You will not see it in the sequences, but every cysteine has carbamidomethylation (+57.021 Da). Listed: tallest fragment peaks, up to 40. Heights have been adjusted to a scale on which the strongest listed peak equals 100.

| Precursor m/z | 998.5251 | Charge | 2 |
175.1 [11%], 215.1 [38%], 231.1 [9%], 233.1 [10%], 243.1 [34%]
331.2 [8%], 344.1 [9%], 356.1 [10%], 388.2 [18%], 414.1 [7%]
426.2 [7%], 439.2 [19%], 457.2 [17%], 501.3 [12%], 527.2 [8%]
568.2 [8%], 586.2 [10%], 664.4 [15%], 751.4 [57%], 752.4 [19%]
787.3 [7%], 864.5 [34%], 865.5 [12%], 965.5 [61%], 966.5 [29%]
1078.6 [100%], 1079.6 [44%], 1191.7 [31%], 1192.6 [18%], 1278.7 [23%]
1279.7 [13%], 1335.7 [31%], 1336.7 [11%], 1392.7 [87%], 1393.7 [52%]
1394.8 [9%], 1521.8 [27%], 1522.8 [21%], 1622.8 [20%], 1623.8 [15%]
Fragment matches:
- 175.1: y1 +R
- 331.2: y3 +GV
- 388.2: y4 +G
- 501.3: y5 +L
- 664.4: y6 +Y
- 751.4: y7 +S
- 864.5: y8 +L
- 965.5: y9 +T
- 1078.6: y10 +L
- 1191.7: y11 +I
- 1278.7: y12 +S
- 1335.7: y13 +G
- 1392.7: y14 +G
- 1521.8: y15 +E
- 1622.8: y16 +T
- 243.1: b2 +EL
- 356.1: b3-H2O
- 457.2: b4-H2O
- 586.2: b5-H2O
- 787.3: b8-H2O
- 215.1: a2
- 752.4: y7 isotope
- 865.5: y8 isotope
- 966.5: y9 isotope
- 1079.6: y10 isotope
- 1192.6: y11 isotope
- 1279.7: y12 isotope
- 1336.7: y13 isotope
- 1393.7: y14 isotope
- 1522.8: y15 isotope
- 1623.8: y16 isotope
Assignment: ELMTEGGSILTLSYLGGVR (0.99)
Bond coverage: 16 of 18
Source protein: Enoyl-[acyl-carrier-protein] reductase [NADH] (fabI, Q93DR0)
Position in protein: 135-153
Neutral mass: 1995.036 Da

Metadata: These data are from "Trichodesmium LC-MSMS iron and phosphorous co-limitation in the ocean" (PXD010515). Source organism: Trichodesmium erythraeum IMS101. Experimental condition: strain: IMS101. For digestion, trypsin was used. Recorded on Orbitrap Fusion. Low-resolution MS/MS; allow 0.5 m/z on fragment masses.